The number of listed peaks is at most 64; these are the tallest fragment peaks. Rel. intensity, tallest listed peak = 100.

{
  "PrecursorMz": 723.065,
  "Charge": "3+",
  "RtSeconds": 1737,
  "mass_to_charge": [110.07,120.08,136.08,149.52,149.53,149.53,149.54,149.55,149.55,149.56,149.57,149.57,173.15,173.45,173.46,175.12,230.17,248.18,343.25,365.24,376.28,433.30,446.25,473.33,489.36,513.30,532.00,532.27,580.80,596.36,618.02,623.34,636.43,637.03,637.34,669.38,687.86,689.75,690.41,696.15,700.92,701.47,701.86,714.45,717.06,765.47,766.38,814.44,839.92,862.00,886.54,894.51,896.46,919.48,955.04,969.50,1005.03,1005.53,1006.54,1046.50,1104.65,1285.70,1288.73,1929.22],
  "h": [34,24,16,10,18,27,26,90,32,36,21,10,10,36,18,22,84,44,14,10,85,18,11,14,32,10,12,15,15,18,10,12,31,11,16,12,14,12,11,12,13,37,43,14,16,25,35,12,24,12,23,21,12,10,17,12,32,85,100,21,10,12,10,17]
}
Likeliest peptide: (tmt)-GSRPYESGPLEEFLK(tmt)
Confidence: 99%
Modified residues: a TMT 6/10/11-plex tag on the N-terminus and a TMT 6/10/11-plex tag on K15
Formula: C93[13C]8H157N21[15N]2O29
Theoretical neutral mass: 2166.1727 Da
Share of listed intensity explained: 35%
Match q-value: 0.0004
Neutral mass: 2166.173 Da
Order not shown by the fragments: G1-E6, S7-G8
Explained peaks: imm F at 120.08; imm Y at 136.08; intact tag at 230.17; y1 at 376.28; y2 at 489.36; b3-17 at 513.30; b8^2+ at 532.27; b9^2+ at 580.80; y3 at 636.43; b10^2+ at 637.34; b11^2+ at 701.86; precursor-18^3+ at 717.06; y4 at 765.47; b12^2+ at 766.38; b13^2+ at 839.92; y5 at 894.51; b14^2+ at 896.46; b6 at 919.48; b8-17 at 1046.50; y7 at 1104.65

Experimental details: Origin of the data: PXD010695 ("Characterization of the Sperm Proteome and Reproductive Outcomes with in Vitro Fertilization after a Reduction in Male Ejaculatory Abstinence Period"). Origin (species): Homo sapiens. The digesting enzyme was trypsin. Acquisition: HCD on Orbitrap Fusion.